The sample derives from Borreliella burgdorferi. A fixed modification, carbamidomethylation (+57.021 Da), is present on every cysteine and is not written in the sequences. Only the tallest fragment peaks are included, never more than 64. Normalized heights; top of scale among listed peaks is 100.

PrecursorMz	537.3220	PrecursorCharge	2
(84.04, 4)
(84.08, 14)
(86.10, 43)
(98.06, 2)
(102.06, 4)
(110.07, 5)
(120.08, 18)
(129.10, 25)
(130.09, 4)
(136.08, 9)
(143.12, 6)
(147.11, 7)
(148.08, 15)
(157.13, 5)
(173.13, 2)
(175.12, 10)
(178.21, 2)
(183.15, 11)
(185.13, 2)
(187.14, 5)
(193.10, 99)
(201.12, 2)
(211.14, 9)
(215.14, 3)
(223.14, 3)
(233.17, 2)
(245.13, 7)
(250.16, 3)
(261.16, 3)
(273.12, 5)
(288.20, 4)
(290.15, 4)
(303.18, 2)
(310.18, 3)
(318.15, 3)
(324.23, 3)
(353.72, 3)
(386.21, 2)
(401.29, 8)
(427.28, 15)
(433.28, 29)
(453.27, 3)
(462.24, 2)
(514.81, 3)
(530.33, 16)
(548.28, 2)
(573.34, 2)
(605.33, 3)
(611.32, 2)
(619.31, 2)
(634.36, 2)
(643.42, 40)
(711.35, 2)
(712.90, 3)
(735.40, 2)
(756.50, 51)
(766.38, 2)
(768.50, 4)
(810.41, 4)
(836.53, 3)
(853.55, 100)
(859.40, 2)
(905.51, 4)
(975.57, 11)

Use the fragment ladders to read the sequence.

The precursor at m/z 537.3220 with charge 2+ has a neutral mass of 1072.629 Da.

We read the y series from the C-terminus, starting from water plus a proton (19.018):
y1 175.12: +156.10 = R
y2 288.20: +113.08 = L/I
y3 401.29: +113.09 = L/I
y4 530.33: +129.04 = E
y5 643.42: +113.09 = L/I
y6 756.50: +113.08 = L/I
From the final y ion to the whole peptide (MH+): 317.14 = tentatively M + W, order unknown

What the steps support is {317.14}LLELLR; they leave the rest open. L is written for L/I.

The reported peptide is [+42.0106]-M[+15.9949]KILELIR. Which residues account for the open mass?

317.14: [+42.0106]-M[+15.9949]K, 317.141 by calculation
The whole peptide comes to 1072.631 Da, against 1072.629 measured.

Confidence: very high, 99%
Ions assigned:
y6	756.50
imm(L/I)	86.10
y5	643.42
y4	530.33
imm(K-NH3)	84.08
y1	175.12
y3	401.29
a2	290.15
imm(E-H2O)	84.04
imm(E)	102.06
y2	288.20
b2	318.15